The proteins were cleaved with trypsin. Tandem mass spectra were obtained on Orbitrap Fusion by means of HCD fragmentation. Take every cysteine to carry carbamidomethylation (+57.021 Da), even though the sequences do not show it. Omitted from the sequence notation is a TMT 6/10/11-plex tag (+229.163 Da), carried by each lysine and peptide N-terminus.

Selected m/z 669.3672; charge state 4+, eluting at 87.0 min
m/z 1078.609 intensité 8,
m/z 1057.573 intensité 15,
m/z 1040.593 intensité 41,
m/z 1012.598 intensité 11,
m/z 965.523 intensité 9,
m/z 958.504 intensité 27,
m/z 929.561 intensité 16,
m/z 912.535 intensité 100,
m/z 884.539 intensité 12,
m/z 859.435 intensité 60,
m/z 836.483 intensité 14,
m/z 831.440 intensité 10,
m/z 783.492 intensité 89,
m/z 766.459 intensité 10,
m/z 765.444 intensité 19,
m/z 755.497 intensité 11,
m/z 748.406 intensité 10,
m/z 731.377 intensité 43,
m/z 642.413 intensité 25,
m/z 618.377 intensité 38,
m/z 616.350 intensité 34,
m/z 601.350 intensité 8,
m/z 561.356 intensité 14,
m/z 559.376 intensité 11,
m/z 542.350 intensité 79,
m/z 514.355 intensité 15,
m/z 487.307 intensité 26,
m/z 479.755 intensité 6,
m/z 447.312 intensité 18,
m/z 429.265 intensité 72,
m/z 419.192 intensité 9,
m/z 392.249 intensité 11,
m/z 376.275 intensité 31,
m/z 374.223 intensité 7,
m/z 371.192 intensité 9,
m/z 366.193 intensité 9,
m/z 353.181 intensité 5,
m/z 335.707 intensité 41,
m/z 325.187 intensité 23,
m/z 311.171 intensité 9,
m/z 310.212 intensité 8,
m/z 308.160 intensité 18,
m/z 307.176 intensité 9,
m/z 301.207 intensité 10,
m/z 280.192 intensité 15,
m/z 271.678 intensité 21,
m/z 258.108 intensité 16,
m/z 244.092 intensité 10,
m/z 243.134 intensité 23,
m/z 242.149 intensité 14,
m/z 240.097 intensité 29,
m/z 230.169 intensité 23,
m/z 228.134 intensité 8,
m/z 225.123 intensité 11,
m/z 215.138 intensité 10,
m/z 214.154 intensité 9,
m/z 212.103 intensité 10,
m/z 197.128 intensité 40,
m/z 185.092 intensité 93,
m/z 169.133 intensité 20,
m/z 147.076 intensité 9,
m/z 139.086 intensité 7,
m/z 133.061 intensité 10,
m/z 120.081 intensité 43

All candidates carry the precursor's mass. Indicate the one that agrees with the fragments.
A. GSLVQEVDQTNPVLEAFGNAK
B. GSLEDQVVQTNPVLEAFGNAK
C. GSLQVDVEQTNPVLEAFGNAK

Candidate B. Count of matched b and y ions: 11 for A, 15 for B and 11 for C.

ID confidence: 0.99
Explained peaks: 376.275 y1, 447.312 y2, 561.356 y3, 618.377 y4, 765.444 y5, 836.483 y6, 965.523 y7, 1078.609 y8, 374.223 b2, 487.307 b3, 616.350 b4, 731.377 b5, 859.435 b6, 958.504 b7, 1057.573 b8, 601.350 y4-NH3, 831.440 a6, 310.212 int. PVL, 311.171 int. NPV, 120.081 immonium F, 230.169 cleaved tag